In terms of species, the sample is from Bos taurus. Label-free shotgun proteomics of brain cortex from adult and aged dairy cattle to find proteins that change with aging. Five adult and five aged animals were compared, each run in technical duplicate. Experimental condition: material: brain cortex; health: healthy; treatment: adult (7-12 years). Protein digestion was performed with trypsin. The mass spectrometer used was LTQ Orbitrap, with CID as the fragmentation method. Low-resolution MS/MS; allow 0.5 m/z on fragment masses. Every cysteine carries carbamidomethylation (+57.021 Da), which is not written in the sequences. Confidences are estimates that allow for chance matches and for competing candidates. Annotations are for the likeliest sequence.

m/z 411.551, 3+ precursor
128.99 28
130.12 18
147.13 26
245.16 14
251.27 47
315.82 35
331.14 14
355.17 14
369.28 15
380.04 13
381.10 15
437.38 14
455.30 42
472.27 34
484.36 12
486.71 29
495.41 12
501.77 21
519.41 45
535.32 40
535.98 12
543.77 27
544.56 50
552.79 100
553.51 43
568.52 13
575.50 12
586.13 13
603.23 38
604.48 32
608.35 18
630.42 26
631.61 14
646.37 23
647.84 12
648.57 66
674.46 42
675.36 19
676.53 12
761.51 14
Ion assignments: y1 at 147.13, y4 at 519.41, y5 at 648.57, y6 at 761.51, y8++ at 495.41, y9++ at 552.79, y9+++ at 369.28, b4 at 472.27, y2-NH3 at 245.16, b3-H2O at 355.17, b4-NH3 at 455.30, b9++ or y9-H2O++ at 543.77
Peptide: KDEVLEEKDK
P(correct): 99%
Molecular formula: C52H89N13O21
Monoisotopic mass: 1231.6296 Da
Share of listed intensity explained: 38%
Bonds covered: 6 of 9
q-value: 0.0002
Protein match: Microtubule associated protein 1A (MAP1A, A0A3Q1M9Z4)
Residues: 1624-1633
Protein's organism: Bos taurus
Measured neutral mass: 1231.631 Da
Residues the ladder does not order: E3-V4, E7-D9